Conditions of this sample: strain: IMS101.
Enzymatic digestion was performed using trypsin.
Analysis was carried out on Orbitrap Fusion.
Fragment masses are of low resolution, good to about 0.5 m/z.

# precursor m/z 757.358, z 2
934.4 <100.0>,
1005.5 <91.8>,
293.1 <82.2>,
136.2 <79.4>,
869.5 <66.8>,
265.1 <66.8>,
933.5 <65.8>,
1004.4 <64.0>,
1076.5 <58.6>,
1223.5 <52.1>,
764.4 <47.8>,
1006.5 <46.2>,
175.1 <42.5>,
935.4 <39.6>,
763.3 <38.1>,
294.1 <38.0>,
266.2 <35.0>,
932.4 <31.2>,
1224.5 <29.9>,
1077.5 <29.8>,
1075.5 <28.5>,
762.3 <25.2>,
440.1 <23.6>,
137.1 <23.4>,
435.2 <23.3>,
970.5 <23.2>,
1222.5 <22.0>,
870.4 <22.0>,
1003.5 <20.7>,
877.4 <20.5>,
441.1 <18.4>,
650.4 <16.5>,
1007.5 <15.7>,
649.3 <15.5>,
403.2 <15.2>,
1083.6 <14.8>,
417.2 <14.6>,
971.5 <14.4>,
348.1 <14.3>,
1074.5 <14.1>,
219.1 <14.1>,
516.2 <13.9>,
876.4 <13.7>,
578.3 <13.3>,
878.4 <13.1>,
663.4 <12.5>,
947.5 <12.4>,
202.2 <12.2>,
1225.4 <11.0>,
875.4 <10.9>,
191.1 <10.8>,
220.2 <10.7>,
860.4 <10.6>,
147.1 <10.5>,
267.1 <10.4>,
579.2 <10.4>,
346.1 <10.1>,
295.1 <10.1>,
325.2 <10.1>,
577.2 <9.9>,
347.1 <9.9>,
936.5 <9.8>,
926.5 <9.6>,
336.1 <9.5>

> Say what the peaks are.
175.1 y1; 265.1 a2; 293.1 b2; 417.2 y3; 440.1 b3; 577.2 y4; 762.3 y6; 875.4 y7; 932.4 y8; 1003.5 y9; 1074.5 y10

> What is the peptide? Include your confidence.
YEFAAGLNAC(cam)LER
Assignment confidence: very strong, 99%

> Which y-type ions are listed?
y1, y3, y4, y6, y7, y8, y9 and y10.

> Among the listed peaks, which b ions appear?
b2 and b3.

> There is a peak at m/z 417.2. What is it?
The peak at m/z 417.2 comes from y3, that is, the last 3 residues (LER), charge 1+.